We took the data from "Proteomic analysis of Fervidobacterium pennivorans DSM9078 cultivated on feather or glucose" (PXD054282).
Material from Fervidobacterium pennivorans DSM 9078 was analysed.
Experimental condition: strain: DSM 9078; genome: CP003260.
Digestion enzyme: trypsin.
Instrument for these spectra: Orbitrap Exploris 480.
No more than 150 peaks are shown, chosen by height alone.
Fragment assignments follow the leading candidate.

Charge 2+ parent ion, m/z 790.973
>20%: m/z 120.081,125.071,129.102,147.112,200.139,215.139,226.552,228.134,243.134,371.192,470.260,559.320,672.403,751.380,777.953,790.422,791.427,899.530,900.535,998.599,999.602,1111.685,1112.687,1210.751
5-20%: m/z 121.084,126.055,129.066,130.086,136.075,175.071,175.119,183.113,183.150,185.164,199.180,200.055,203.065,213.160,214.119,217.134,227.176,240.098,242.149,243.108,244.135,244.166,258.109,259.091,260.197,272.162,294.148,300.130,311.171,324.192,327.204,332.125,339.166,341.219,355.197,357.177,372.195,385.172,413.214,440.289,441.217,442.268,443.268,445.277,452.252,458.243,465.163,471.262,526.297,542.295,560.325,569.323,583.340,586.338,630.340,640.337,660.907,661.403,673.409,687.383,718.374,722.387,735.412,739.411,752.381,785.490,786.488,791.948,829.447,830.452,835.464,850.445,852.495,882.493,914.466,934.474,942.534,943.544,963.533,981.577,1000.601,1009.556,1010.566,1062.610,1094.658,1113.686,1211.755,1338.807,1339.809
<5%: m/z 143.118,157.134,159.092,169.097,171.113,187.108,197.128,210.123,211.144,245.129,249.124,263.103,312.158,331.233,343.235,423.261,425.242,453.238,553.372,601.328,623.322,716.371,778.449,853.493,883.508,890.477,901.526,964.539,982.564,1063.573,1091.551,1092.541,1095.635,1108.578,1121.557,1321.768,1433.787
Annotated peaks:
129.102,y1-H2O
130.086,y1-NH3
147.112,y1
185.164,internal VI-CO
199.180,internal LL-CO
200.139,internal QV-CO
213.160,internal VI
214.119,internal VN
215.139,a2
227.176,internal LL
228.134,internal QV
240.098,internal EQ-H2O
243.134,b2
244.135,b2 isotope
258.109,internal EQ
260.197,y2
300.130,internal NNA
327.204,internal IVN
331.233,y3
339.166,internal EQV-H2O
341.219,internal QVI
357.177,internal EQV
371.192,b3
372.195,b3 isotope
413.214,internal LNNA
440.289,internal QVIV
442.268,a4
443.268,a4 isotope
445.277,y4
452.252,b4-H2O
453.238,b4-NH3
470.260,b4
471.262,b4 isotope
542.295,y5-NH3
559.320,y5
560.325,y5 isotope
583.340,b5
672.403,y6
673.409,y6 isotope
785.490,y7
786.488,y7 isotope
899.530,y8
900.535,y8 isotope
981.577,y9-NH3
998.599,y9
999.602,y9 isotope
1000.601,y9 2nd isotope
1094.658,y10-NH3
1111.685,y10
1112.687,y10 isotope
1113.686,y10 2nd isotope
1210.751,y11
1211.755,y11 isotope
1338.807,y12
1339.809,y12 isotope
Candidate sequences:
1. IEQVIVNLLNNAIK (0.99)
Modifications: none; Formula: C71H125N19O21; Monoisotopic mass: 1579.9297 Da; Intensity explained: 57%; Bonds covered: 12 of 13; Protein match: histidine kinase (Ferpe_0203, H9UA11); Location: 356-369; Species: Fervidobacterium pennivorans; Neutral mass: 1579.931 Da; Order taken from the database: I1-E2